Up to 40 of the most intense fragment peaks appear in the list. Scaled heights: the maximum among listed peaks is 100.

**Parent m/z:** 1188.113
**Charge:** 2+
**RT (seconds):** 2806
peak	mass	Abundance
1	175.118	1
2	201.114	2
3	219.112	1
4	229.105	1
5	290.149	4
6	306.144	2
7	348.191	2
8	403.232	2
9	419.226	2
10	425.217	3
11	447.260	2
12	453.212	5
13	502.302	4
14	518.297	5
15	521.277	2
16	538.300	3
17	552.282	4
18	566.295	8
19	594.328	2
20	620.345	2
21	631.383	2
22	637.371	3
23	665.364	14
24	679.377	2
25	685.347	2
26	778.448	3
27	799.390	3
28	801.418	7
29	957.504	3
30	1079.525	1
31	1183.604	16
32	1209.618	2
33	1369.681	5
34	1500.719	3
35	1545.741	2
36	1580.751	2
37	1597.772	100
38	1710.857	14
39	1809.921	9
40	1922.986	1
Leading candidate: FAAYIVIPMWPEGVPTGAATQR
Conf.: confident, 99%
PTMs: none
Calculated monoisotopic mass: 2374.2144 Da
Measured neutral mass: 2374.211 Da
Assigned peaks: 175.118 = y1 | 801.418 = y8 | 957.504 = y10 | 1183.604 = y12 | 1369.681 = y13 | 685.347 = y13^2+ | 1500.719 = y14 | 1597.772 = y15 | 799.390 = y15^2+ | 1710.857 = y16 | 1809.921 = y17 | 219.112 = b2 | 290.149 = b3 | 453.212 = b4 | 566.295 = b5 | 665.364 = b6 | 778.448 = b7 | 1580.751 = y15-NH3 | 425.217 = a4 | 538.300 = a5 | 637.371 = a6 | 306.144 = int. AAY | 348.191 = int. AYI | 419.226 = int. AAYI | 447.260 = int. AYIV

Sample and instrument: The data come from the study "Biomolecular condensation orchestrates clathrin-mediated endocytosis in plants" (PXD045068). Sample source (organism): Arabidopsis thaliana. Experimental condition: strain: PSB-D; material: cell suspension culture. Digest: trypsin. Acquired on Q Exactive.